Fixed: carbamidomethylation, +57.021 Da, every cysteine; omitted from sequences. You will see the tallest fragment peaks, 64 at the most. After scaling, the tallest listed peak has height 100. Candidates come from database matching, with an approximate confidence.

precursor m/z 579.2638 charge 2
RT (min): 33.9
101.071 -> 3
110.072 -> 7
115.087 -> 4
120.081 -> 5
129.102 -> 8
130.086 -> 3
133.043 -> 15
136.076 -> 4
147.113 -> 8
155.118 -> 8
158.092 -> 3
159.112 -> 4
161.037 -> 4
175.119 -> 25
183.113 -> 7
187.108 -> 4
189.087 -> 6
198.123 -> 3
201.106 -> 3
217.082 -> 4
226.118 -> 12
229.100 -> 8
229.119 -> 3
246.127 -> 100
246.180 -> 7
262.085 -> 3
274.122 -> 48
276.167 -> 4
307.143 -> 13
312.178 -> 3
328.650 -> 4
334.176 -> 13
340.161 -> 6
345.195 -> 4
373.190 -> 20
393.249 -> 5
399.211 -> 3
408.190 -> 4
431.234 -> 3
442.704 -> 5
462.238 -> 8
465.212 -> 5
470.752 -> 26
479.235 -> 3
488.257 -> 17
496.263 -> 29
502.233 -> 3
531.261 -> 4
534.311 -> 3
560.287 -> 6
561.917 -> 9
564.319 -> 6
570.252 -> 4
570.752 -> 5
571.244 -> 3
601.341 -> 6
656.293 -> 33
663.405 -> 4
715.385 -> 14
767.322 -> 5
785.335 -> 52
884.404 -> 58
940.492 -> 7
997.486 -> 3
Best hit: CLVECPSHR
Chance of being right: 99%
Calculated mass: 1156.5117 Da | Error: +1.1 ppm | Bonds covered: 8 of 8 | From protein: Mucin-2 (MUC2, Q02817) | Protein's organism: Homo sapiens | Observed mass: 1156.513 Da | Order not shown by the fragments: none
Assignments:
  175.119 y_1
  312.178 y_2
  399.211 y_3
  496.263 y_4
  656.293 y_5
  328.650 y_5++
  785.335 y_6
  884.404 y_7
  442.704 y_7++
  997.486 y_8
  274.122 b_2
  373.190 b_3
  502.233 b_4
  158.092 y_1-NH3
  479.235 y_4-NH3
  767.322 y_6-H2O
  133.043 a_1
  246.127 a_2
  345.195 a_3
  570.252 parent-H2O++
  570.752 parent-NH3++
  229.119 internal-VE
  110.072 immonium H
Probably mixed in: SEPQNLGGAAGR [z=2] - b_2 217.082, y_5 431.234, y_6 488.257, y_7 601.341, y_8 715.385, y_10 940.492

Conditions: Species of origin: Homo sapiens. The sample: material: colorectal tissue, microdissected cells (FFPE); clinical group: adenoma. Peptides were fragmented with HCD.